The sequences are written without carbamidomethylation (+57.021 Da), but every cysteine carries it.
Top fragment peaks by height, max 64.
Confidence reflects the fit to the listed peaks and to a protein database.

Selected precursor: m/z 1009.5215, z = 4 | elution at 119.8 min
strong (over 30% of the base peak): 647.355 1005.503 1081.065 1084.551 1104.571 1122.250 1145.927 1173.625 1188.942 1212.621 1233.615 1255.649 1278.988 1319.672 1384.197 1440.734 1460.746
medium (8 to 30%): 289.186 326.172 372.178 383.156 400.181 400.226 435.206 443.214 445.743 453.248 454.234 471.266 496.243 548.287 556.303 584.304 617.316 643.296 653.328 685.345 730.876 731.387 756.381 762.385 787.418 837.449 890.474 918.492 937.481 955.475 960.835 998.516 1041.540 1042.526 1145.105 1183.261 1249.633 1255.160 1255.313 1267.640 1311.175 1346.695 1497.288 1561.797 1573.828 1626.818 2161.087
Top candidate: TVAQAEALEEILEEYGKPIDYVINIEVDKDVLMER [secure]
PTMs: none
Formula: C179H288N42O61S
Calculated mass: 4034.0446 Da
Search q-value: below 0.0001
What each peak is: 326.172 = int PID, 372.178 = int LEE, 400.181 = int AQAE, 400.226 = b4, 435.206 = y3, 443.214 = int EALE, 445.743 = y7++, 453.248 = b5-H2O, 454.234 = b5-NH3, 548.287 = y4, 617.316 = y10++, 647.355 = y5, 653.328 = b7-H2O, 730.876 = y12++, 762.385 = y6, 787.418 = y13++, 890.474 = y7, 918.492 = y15++, 960.835 = y24+++, 998.516 = y25+++, 1005.503 = y8, 1041.540 = y26+++, 1081.065 = y18++, 1084.551 = y27+++, 1104.571 = y9, 1122.250 = y28+++, 1145.105 = y19++, 1145.927 = y29+++, 1173.625 = y20++, 1188.942 = y30+++, 1212.621 = y31+++, 1233.615 = y10, 1255.160 = y21++, 1255.313 = y32+++, 1278.988 = y33+++, 1311.175 = y22-NH3++, 1319.672 = y22++, 1346.695 = y11, 1384.197 = y23++, 1440.734 = y24++, 1460.746 = y12, 1497.288 = y25++, 1561.797 = y26++, 1573.828 = y13

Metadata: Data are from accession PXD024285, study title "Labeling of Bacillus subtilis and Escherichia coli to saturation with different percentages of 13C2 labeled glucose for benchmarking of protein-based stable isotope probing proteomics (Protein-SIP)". Species listed for the study: Escherichia coli and Bacillus subtilis subsp. subtilis 6051-HGW. Sample details: strain: ATCC 6051; material: cells; medium: Bacillus minimal medium with glucose; treatment: glucose-2-13C labeling; dose: 0% 13C2 glucose (natural abundance). Protease: trypsin. Instrument used: Q Exactive Plus. Fragmentation used: HCD.